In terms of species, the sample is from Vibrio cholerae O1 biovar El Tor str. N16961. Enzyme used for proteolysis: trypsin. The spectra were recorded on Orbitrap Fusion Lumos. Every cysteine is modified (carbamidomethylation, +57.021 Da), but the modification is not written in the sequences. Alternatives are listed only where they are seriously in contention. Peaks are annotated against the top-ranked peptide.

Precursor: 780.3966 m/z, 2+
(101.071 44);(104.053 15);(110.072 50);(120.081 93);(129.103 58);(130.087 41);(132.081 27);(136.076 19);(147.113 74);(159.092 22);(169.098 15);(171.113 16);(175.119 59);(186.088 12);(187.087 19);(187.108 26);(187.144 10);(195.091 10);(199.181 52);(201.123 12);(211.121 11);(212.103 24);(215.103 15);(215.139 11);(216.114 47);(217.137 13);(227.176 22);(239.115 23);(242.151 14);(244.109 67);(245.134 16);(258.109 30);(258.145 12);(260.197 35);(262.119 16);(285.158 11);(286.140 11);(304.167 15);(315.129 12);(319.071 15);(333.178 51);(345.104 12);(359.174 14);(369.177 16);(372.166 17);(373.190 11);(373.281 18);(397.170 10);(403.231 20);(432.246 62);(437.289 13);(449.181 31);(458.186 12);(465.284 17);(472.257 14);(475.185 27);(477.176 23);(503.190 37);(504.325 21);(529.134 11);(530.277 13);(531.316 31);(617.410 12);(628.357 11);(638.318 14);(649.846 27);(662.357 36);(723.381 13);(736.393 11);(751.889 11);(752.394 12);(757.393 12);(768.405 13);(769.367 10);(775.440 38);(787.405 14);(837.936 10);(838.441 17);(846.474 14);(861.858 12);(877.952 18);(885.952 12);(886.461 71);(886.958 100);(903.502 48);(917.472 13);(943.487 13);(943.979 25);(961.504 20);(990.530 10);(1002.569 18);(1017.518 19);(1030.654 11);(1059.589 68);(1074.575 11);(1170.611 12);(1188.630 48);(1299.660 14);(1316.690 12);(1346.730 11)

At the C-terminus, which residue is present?
Lysine, i.e. K.

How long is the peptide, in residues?
14 amino acid residues.

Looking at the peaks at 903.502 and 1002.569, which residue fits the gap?
Delta = 99.067; match: valine (V) (residue mass 99.068).

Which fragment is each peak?
- 147.113: y1
- 1059.589: y10
- 244.109: b2
- 432.246: y4
- 129.103: y1-18
- 333.178: y3
- 903.502: y8
- 1188.630: y11
- 216.114: a2
- 101.071: imm(Q)
- 130.087: y1-17
- 775.440: y7
- 662.357: y6
- 531.316: y5
- 649.846: y12-18^2
- 159.092: imm(W)
- 1002.569: y9
- 372.166: b3
- 104.053: imm(M)
- 1299.660: y12-17
- 472.257: VQLM internal
- 1316.690: y12
- 315.129: QEG internal
- 258.145: y2-18
- 752.394: y13^2 iso1
- 286.140: EGV internal
- 285.158: GVQ internal
- 751.889: y13^2
- 373.190: QLM internal

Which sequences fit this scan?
{"GWQEGVQLMVVGEK": "99%"}

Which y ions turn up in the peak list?
y1, y3, y4, y5, y6, y7, y8, y9, y10, y11, y12 and y13.